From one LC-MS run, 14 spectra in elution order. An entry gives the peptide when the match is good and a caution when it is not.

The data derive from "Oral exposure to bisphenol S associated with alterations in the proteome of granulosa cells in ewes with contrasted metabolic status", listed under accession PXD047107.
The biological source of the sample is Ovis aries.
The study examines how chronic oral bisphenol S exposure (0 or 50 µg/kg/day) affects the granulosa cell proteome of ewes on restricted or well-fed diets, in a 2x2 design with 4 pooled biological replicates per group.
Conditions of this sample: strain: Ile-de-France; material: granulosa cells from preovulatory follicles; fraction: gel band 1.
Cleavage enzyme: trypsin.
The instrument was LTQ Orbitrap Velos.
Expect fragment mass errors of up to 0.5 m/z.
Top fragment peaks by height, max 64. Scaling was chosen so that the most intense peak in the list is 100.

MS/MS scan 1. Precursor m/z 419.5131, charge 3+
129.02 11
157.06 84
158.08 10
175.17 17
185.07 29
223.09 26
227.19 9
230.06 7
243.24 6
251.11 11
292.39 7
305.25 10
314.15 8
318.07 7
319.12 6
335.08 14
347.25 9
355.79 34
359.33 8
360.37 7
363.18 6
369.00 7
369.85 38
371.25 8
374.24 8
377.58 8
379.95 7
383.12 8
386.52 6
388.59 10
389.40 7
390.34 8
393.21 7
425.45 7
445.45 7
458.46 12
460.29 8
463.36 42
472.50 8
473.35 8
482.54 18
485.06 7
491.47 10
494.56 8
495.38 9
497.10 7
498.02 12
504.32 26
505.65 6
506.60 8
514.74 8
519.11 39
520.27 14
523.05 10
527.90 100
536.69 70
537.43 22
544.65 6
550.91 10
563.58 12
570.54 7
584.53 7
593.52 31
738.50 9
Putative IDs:
  ALEEQEIAC(cam)R plus a calcium ion in place of two protons (+37.947 Da), site not determined (confidence 90%)
Assignments: 157.06 a2 or y1-H2O, 175.17 y1, 185.07 b2, 305.25 b5^2, 314.15 b3, 318.07 y2-NH3, 335.08 y2, 369.85 b6^2, 388.59 y6^2, 472.50 y7^2, 519.11 y4, 520.27 y4 iso1, 536.69 y8^2, 593.52 y9^2

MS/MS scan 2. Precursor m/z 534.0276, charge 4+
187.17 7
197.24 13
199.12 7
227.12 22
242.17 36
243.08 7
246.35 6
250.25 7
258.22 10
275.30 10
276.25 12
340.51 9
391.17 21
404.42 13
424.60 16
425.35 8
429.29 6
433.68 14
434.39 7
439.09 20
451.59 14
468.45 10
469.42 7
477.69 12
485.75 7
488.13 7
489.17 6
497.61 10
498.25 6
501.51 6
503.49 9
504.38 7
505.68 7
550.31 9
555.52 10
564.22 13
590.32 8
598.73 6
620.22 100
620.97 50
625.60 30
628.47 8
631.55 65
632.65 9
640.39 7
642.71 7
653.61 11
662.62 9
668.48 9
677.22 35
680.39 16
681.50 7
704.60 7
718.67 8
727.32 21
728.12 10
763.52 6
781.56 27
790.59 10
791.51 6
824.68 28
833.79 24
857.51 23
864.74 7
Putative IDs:
  LKPEPDTLC(pam)AEFKADEKK (confidence 70%)
  anything else (confidence 30%)
Assignments: 242.17 b2, 258.22 y2-NH3, 275.30 y2, 404.42 y3, 468.45 b4, 590.32 y5, 620.22 y10^2, 631.55 y16^3, 677.22 y11^2, 680.39 b6, 681.50 b6 iso1, 718.67 y6 or y12-H2O^2, 727.32 y12^2, 781.56 b7, 833.79 y14^2

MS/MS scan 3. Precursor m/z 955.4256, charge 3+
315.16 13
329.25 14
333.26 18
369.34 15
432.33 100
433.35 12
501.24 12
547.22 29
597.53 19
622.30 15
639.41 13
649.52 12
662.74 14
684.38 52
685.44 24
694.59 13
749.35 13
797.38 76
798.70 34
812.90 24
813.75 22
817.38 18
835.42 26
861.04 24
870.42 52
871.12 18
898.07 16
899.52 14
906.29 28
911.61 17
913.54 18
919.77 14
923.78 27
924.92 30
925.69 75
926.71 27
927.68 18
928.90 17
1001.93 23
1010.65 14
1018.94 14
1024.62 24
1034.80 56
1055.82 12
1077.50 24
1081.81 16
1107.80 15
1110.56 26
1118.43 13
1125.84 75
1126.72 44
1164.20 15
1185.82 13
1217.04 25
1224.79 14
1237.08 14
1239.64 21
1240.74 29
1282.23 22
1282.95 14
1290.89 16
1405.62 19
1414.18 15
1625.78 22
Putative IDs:
  VGQLEEQC(cam)QEPC(cam)QDTVKIHDVTGR + a calcium ion in place of two protons (+37.947 Da) (site open) (confidence 90%)
Assignments: 315.16 y3-H2O, 333.26 y3, 432.33 y4, 433.35 y4 iso1, 547.22 y5 or b5-H2O, 684.38 y6, 685.44 y6 iso1, 797.38 y7, 812.90 b13^2, 861.04 y21^3, 870.42 b14^2, 925.69 y8, 926.71 y8 iso1, 1024.62 y9, 1034.80 b17^2, 1110.56 b9, 1125.84 y10, 1126.72 y10 iso1, 1217.04 b20^2, 1239.64 b10, 1240.74 y11, 1290.89 y21^2, 1625.78 y14

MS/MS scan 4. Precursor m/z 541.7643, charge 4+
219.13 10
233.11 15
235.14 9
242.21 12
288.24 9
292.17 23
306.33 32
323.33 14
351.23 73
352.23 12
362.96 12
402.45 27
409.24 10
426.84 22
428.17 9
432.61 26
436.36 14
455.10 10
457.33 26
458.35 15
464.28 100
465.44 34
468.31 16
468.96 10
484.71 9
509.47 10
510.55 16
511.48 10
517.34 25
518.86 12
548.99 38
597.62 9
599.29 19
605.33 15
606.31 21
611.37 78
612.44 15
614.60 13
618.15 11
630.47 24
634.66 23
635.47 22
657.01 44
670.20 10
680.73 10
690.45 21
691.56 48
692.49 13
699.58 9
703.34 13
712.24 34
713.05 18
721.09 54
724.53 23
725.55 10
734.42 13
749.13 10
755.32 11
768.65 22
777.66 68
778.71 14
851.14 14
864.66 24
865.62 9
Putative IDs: no peptide assigned

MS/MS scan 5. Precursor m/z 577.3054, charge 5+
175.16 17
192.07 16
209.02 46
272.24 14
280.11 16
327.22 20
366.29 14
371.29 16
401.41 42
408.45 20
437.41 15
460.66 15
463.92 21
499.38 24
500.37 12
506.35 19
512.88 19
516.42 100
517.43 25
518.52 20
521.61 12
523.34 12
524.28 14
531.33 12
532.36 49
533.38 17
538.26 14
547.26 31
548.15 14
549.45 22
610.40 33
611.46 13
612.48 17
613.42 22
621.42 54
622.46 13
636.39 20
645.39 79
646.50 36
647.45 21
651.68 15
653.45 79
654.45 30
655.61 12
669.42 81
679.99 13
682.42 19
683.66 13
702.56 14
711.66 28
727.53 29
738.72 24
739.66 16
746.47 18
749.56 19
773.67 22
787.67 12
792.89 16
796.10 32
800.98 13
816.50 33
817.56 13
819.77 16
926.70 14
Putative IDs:
  AHAHLDTGRREPWLLPSQYHDIIR selected as M+1 (confidence 99%)
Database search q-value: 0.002
Assignments: 175.16 y1, 209.02 b2 or b4^2, 280.11 b3, 327.22 y5^2, 401.41 y3, 499.38 y4-NH3, 516.42 y4, 517.43 y4 iso1, 621.42 y10^2, 645.39 b6, 646.50 b6 iso1, 653.45 y5, 654.45 y5 iso1, 746.47 b7, 816.50 y6, 817.56 y6 iso1, 819.77 y13^2

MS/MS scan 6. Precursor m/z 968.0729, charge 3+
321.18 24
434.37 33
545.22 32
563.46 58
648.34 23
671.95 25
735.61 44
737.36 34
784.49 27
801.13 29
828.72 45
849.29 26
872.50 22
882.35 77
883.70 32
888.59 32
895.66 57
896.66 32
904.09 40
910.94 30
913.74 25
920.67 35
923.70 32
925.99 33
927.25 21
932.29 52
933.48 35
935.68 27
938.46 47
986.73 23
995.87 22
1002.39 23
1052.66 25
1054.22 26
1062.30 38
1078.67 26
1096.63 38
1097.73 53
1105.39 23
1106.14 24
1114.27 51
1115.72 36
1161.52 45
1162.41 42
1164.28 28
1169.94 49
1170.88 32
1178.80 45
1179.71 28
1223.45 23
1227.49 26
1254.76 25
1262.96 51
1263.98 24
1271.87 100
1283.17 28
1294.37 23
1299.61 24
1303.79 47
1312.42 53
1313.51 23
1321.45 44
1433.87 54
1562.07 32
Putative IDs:
  TC(cam)VADESHAGC(cam)EKSLHTLFGDELC(cam)K with a calcium ion in place of two protons (+37.947 Da); the site is not settled (confidence 40%)
  anything else (confidence 60%)
Assignments: 648.34 a6, 828.72 b22^3, 882.35 b8-H2O, 910.94 b16^2, 1002.39 y17^2, 1114.27 y19^2, 1178.80 y20^2, 1227.49 y21-NH3^2 or y21-H2O^2, 1271.87 y22^2, 1321.45 y23^2

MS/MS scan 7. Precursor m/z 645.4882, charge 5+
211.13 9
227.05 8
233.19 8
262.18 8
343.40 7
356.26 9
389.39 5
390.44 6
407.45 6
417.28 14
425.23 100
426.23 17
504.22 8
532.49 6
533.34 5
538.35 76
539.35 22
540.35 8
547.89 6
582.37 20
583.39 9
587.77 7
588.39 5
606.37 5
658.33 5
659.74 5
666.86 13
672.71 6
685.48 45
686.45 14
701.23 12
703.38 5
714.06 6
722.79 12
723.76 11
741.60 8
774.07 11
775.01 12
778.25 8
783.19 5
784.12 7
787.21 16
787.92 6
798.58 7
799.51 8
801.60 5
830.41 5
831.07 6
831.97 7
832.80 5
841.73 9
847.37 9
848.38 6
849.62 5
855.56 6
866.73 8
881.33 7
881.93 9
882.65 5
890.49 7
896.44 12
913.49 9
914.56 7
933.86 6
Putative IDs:
  ARQPESEDKYGTTTSQLDADGSYFLYSR + a calcium ion in place of two protons (+37.947 Da) (site open) (confidence 90%)
Assignments: 211.13 b2-NH3, 262.18 y2, 356.26 b3, 425.23 y3, 426.23 y3 iso1, 538.35 y4, 539.35 y4 iso1, 582.37 b5, 583.39 b5 iso1, 685.48 y5, 686.45 y5 iso1, 774.07 b14-H2O^2, 798.58 b7, 847.37 b23^3, 890.49 b16^2, 896.44 b8-NH3 or b24^3, 913.49 b8

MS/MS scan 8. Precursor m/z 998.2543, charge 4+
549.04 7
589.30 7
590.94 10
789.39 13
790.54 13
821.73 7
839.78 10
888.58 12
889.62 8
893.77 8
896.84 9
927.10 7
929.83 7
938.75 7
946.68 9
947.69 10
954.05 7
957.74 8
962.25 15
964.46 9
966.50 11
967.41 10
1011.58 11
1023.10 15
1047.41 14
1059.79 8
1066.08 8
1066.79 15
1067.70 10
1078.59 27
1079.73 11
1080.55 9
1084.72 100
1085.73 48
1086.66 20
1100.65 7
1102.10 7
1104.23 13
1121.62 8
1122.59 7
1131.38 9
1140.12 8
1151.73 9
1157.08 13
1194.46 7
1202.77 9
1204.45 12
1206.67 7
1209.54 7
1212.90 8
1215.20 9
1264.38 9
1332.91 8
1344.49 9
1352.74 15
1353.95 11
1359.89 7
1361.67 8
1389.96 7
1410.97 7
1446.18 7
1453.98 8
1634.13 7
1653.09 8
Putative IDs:
  AISNNEADAVTLDGGLVYEAGLKPNNLKPVVAEFHGTK + a calcium ion in place of two protons (+37.947 Da) (site open) (confidence 40%)
  anything else (confidence 60%)
Assignments: 589.30 y5, 789.39 y7, 888.58 y8, 889.62 y8 iso1, 946.68 y17^2, 1023.10 y29^3, 1084.72 y10, 1085.73 y10 iso1, 1121.62 y32^3, 1157.08 y21^2, 1202.77 y34^3, 1212.90 y11, 1352.74 b13, 1389.96 b27^2, 1453.98 b28^2

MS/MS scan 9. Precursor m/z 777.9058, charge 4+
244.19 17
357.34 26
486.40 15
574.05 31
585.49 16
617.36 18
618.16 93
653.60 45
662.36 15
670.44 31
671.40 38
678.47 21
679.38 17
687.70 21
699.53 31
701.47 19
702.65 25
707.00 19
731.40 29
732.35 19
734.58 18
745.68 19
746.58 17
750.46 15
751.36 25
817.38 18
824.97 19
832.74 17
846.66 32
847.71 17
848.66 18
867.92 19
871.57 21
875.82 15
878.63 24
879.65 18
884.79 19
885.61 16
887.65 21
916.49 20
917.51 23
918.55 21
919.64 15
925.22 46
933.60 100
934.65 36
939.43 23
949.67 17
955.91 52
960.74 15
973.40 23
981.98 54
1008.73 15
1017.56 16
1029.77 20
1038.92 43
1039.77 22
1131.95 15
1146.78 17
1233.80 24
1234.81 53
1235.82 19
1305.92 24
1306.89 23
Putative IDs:
  FAHYVITSQVIN(deam)SADTAKEVSFNVEIPK (confidence 55%)
  FAHYVITSQVINSADTAKEVSFNVEIPK selected as M+1 (confidence 30%)
  anything else (confidence 15%)
Assignments, assuming the first: 244.19 y2, 357.34 y3, 486.40 y4, 574.05 b10^2, 585.49 y5, 699.53 y6, 731.40 b6 or b13^2, 846.66 y7, 847.71 y7 iso1, 867.92 y16^2, 916.49 y8-NH3 or y17-H2O^2, 925.22 y17^2, 933.60 y8, 934.65 y8 iso1, 955.91 b26^3, 981.98 y18^2, 1038.92 b19^2, 1146.78 b10

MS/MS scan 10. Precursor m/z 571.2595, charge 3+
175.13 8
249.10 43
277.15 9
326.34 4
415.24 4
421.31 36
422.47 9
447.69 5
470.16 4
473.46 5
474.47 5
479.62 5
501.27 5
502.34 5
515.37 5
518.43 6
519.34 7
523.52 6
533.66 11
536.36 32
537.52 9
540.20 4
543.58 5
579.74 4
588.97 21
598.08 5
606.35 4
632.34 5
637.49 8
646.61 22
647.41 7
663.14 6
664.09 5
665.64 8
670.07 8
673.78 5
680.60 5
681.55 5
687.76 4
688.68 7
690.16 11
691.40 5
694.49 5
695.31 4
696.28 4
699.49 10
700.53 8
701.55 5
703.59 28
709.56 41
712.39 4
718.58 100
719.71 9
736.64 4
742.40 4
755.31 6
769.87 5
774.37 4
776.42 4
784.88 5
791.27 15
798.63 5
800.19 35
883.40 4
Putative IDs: no reliable match

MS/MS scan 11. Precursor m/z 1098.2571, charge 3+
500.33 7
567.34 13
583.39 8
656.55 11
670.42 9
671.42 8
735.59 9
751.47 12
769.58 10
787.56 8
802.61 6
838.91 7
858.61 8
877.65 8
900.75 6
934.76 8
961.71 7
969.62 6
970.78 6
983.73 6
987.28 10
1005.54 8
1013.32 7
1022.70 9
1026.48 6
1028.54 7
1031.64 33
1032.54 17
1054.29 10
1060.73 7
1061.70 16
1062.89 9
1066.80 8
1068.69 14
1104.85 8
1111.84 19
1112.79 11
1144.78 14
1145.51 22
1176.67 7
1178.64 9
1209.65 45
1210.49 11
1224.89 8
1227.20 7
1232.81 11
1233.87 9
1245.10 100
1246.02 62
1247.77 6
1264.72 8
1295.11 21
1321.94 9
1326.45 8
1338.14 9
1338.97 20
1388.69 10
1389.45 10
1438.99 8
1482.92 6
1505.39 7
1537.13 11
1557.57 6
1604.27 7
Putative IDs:
  ETWTTSVAEVQPSVLQVVNLPLVERPVC(pam)K (confidence 35%)
  anything else (confidence 65%)
Assignments: 656.55 y5-NH3, 787.56 b7-H2O, 802.61 y6, 858.61 b8-H2O, 1005.54 b9, 1104.85 b10, 1111.84 y9, 1112.79 y9 iso1, 1144.78 y20^2, 1209.65 y21^2, 1224.89 y10, 1232.81 b11, 1233.87 b11 iso1, 1245.10 y22^2, 1321.94 y11-NH3, 1338.14 y24^2, 1338.97 y11, 1388.69 y25^2, 1438.99 y26^2, 1537.13 y13

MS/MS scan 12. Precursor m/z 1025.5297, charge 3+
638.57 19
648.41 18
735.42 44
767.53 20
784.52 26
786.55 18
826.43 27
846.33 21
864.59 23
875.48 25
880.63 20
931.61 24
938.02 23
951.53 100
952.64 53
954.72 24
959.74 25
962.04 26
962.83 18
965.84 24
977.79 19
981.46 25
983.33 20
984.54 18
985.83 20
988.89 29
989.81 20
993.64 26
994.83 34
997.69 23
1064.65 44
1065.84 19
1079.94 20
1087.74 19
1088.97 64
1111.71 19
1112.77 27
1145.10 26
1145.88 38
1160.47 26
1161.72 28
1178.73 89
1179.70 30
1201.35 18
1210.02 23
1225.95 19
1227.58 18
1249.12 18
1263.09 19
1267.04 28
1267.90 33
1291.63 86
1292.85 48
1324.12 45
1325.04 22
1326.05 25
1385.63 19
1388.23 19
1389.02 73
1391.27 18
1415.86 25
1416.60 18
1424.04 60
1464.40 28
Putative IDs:
  LLAENNEIISN(deam)IRDSVINLSESVEDGTK selected as M+1 (confidence 50%)
  LLAENNEIISNIRDSVINLSESVEDGTK selected as M+2 (confidence 20%)
  LLAENNEIISNIRDSVIN(deam)LSESVEDGTK selected as M+1 (confidence 15%)
  anything else (confidence 15%)
Assignments, assuming the first: 648.41 y6, 735.42 y7, 784.52 b7, 864.59 y8, 931.61 y17^2, 951.53 y9, 952.64 y9 iso1, 993.64 b9-NH3, 1064.65 y10, 1065.84 y10 iso1, 1088.97 y20^2, 1145.88 y21^2, 1178.73 y11, 1179.70 y11 iso1, 1291.63 y12, 1324.12 y24^2, 1389.02 y25^2, 1424.04 y26^2, 1464.40 b27^2

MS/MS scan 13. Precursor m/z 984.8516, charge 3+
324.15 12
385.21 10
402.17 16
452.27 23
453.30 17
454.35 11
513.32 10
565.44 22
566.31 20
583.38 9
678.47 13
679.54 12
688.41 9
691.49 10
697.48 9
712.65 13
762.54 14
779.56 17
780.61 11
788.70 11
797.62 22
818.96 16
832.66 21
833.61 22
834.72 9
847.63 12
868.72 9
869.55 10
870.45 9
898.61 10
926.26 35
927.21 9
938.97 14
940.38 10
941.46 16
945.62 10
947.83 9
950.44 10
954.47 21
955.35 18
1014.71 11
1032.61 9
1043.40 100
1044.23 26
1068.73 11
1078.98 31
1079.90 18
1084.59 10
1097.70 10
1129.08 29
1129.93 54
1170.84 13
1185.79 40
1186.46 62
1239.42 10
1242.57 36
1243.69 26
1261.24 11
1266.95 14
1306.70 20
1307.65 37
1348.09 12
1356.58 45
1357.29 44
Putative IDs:
  QIVEILTAYASAVGIGTTQVQQQEGLGR with a sodium ion in place of a proton (+21.982 Da); the site is not settled (confidence 40%)
  anything else (confidence 60%)
Assignments: 324.15 b3-NH3, 385.21 y4-NH3, 402.17 y4, 452.27 b4-H2O, 583.38 b5, 678.47 b6-H2O, 779.56 b7-H2O, 780.61 b7-H2O iso1, 797.62 y15^2 or b7, 926.26 y18^2, 1043.40 y20^2, 1078.98 y21^2, 1084.59 b10-H2O, 1129.08 y22^2, 1185.79 y23^2, 1242.57 y24^2, 1306.70 y25^2, 1356.58 y26^2

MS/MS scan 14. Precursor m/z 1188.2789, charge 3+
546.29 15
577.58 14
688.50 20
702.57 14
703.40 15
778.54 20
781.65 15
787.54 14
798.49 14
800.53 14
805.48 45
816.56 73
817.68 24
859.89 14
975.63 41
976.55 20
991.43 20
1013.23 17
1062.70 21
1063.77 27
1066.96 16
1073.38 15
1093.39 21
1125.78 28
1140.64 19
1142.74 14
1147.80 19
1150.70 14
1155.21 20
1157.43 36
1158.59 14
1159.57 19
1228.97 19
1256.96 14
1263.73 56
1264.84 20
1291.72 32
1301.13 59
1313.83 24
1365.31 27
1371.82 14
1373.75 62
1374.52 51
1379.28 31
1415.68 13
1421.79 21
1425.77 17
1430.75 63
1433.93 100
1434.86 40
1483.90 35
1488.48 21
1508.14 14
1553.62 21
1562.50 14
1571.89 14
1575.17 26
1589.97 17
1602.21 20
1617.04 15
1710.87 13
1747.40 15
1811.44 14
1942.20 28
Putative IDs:
  SQLQFVLPDSLTTWEVQGVGISNSGIC(cam)VANTLK selected as M+1 (confidence 85%)
  SQLQFVLPDSLTTWEVQ(deam)GVGISNSGIC(cam)VANTLK (confidence 5%)
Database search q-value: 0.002
Assignments, assuming the first: 546.29 y5, 703.40 b6, 787.54 y7-H2O, 798.49 b7-H2O, 805.48 y7, 816.56 b7, 817.68 b7 iso1, 859.89 y17^2, 975.63 y9, 976.55 y9 iso1, 1062.70 y10, 1066.96 y20^2, 1263.73 y12, 1264.84 y12 iso1, 1313.83 b25-H2O^2, 1373.75 y26^2, 1379.28 b26^2, 1433.93 y14, 1434.86 y14 iso1, 1553.62 y29^2, 1571.89 y16-H2O, 1589.97 y16, 1617.04 b14